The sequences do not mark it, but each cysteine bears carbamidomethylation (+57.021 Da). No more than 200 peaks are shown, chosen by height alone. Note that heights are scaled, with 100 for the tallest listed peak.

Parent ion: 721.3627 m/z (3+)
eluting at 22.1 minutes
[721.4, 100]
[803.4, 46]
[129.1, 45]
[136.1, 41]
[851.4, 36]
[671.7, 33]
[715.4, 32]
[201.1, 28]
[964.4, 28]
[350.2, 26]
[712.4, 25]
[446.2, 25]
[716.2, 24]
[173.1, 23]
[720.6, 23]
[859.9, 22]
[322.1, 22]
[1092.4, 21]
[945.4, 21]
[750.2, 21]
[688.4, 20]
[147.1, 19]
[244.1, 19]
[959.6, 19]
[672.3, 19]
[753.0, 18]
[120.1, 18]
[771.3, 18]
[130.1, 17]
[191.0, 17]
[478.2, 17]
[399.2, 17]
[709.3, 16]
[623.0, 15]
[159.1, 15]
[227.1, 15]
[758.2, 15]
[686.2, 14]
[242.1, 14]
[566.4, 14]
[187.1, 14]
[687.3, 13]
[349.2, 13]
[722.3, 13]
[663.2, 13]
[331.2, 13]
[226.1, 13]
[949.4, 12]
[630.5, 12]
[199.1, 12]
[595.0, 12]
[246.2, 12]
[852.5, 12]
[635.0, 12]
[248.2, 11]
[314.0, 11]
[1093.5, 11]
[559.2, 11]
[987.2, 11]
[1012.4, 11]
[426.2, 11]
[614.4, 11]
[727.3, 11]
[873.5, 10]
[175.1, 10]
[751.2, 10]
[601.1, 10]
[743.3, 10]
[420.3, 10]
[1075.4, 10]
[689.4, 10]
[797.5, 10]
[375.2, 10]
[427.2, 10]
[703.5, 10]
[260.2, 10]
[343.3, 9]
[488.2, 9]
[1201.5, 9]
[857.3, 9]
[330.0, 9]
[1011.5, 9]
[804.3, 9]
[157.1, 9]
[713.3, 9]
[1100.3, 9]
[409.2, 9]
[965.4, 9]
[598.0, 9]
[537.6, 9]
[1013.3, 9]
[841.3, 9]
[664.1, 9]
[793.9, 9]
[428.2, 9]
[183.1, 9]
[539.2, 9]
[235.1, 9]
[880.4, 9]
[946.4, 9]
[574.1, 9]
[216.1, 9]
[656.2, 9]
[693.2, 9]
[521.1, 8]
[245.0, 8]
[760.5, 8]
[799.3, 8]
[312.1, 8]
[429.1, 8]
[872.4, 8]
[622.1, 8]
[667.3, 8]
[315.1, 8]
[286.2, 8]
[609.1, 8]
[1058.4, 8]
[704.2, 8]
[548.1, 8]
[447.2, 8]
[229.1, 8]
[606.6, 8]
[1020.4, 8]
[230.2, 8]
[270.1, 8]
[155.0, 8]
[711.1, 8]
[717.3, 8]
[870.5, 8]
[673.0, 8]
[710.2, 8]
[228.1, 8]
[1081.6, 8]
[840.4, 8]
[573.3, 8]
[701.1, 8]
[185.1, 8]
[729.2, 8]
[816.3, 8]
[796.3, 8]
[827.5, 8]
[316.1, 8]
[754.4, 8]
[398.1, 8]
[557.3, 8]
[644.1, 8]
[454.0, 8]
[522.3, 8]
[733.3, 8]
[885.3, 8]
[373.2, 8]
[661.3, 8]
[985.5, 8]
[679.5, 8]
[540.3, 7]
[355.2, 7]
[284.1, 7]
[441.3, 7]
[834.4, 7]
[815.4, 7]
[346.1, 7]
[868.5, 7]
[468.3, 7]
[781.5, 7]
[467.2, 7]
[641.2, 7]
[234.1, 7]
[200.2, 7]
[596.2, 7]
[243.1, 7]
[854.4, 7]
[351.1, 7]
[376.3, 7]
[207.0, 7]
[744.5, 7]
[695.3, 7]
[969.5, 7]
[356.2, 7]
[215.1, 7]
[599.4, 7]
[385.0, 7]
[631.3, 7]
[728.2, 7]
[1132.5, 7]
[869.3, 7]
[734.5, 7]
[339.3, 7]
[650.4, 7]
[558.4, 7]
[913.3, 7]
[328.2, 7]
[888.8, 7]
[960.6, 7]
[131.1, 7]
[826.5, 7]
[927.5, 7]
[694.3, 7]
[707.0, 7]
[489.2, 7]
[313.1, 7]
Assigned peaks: 803.4 y14(2+), 129.1 y1-18, 851.4 y15-17(2+) or y15-18(2+), 715.4 precursor-18(3+), 446.2 y4, 859.9 y15(2+), 945.4 y8, 688.4 y12(2+), 147.1 y1, 244.1 b2, 753.0 y13(2+), 566.4 y10(2+), 349.2 y3, 331.2 b3 or y3-18, 248.2 y2, 559.2 y5, 946.4 y8 M+1, 447.2 y4 M+1, 816.3 y7, 557.3 b5
Possible sequences:
- QDSLLTEDESVEEKLPTTK [0.99]
Modified residues: none
Formula: C91H152N22O38
Theoretical neutral mass: 2161.0638 Da
Precursor error: +1.1 ppm
Backbone bonds with an ion: 13 of 18
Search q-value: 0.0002
From protein: RE52507p (Incenp, Q8IGP7)
Location: 426-444
Organism: Drosophila melanogaster
Neutral mass: 2161.066 Da

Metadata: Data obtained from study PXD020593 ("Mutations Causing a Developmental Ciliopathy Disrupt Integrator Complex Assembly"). The study's record names Drosophila melanogaster and Homo sapiens. The digesting enzyme was trypsin. Instrument used: Orbitrap Fusion. Fragment masses are of low resolution, good to about 0.5 m/z.